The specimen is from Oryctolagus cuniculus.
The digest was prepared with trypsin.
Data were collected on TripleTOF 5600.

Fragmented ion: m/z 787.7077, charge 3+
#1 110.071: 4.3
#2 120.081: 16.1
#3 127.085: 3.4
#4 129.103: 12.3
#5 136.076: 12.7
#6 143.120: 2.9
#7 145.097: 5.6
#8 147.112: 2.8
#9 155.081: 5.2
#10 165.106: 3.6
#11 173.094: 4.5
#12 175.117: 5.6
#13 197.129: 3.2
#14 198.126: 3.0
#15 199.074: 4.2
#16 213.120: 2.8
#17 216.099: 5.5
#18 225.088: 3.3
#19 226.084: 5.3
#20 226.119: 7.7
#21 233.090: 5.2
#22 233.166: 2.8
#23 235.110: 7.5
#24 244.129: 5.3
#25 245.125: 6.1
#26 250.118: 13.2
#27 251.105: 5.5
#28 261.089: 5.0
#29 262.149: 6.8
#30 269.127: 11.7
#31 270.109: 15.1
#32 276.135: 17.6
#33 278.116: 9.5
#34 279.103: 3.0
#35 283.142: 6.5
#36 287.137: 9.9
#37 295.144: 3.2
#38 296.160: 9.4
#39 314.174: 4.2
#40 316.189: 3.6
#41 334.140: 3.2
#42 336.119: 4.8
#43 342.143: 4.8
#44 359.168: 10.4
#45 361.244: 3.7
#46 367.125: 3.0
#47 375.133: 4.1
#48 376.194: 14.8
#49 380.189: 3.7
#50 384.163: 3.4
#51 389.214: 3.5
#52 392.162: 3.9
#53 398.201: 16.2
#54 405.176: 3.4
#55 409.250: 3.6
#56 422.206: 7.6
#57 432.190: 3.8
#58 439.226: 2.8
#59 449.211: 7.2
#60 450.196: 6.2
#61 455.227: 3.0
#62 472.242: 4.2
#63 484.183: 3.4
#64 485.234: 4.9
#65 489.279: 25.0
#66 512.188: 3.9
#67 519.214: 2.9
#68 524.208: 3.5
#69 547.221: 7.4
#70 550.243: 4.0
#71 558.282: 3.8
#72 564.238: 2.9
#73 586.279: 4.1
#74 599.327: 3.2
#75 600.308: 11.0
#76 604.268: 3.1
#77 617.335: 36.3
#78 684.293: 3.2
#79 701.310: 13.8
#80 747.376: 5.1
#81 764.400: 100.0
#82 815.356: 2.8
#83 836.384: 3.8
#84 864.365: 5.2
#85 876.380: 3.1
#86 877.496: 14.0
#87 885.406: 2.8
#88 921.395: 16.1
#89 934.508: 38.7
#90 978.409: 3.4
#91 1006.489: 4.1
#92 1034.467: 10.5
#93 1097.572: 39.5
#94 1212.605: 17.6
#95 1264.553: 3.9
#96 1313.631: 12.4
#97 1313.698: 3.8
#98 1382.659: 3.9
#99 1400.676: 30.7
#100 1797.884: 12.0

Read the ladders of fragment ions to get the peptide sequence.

The neutral mass of the precursor (m/z 787.7077, 3+) is 2360.101 Da.

The y-ion series, read from the C-terminus, with a start of 19.018 (water plus a proton):
y1 175.117: +156.099 = R
y2 262.149: +87.032 = S
y3 376.194: +114.045 = N
y4 489.279: +113.085 = L/I
y5 617.335: +128.056 = Q
y6 764.400: +147.065 = F
y7 877.496: +113.096 = L/I
y8 934.508: +57.012 = G
y9 1097.572: +163.064 = Y
y10 1212.605: +115.033 = D
y12 1400.676: +188.071 = a gap consistent with G + M, or S + T
y ion 1797.884: +397.208 = an unresolved gap
Mass difference, last y ion to MH+: 563.22 = an unresolved gap

b series, N-terminal end first, starting from the mass of a proton (1.007):
b2 173.094: +172.087 = a gap consistent with A + T
b3 287.137: +114.043 = N
b4 450.196: +163.059 = Y
b5 564.238: +114.042 = N
b ion 1264.553: +700.315 = an unresolved gap

Combined: <172.087>NYN<397.208><188.071>DYGLFQLNSR. These steps give only the mass of each gap. Leu and Ile weigh the same, so both are written L.

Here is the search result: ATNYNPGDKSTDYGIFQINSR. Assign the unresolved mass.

172.087: AT, 172.085 by calculation
397.208: PGDK, 397.196 by calculation
188.071: ST, 188.080 by calculation
Calculated mass 2360.103 Da; observed 2360.101 Da.

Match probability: 0.99
Ions assigned: 120.081 F immonium | 136.076 Y immonium | 145.097 a2 | 155.081 b2-H2O | 173.094 b2 | 175.117 y1 | 216.099 int. TN | 244.129 int. DK | 245.125 y2-NH3 | 262.149 y2 | 269.127 b3-H2O | 270.109 b3-NH3 | 276.135 int. FQ | 287.137 b3 | 336.119 int. DYG | 359.168 y3-NH3 | 376.194 y3 | 398.201 int. PGDK | 422.206 a4 | 432.190 b4-H2O | 450.196 b4 | 472.242 y4-NH3 | 485.234 int. PGDKS | 489.279 y4 | 547.221 b5-NH3 | 564.238 b5 | 586.279 int. PGDKST | 599.327 y5-H2O | 600.308 y5-NH3 | 617.335 y5 | 747.376 y6-NH3 | 764.400 y6 | 864.365 b16-NH3++ | 877.496 y7 | 934.508 y8 | 1097.572 y9 | 1212.605 y10 | 1264.553 b12 | 1313.631 y11 | 1382.659 y12-H2O | 1400.676 y12 | 1797.884 y16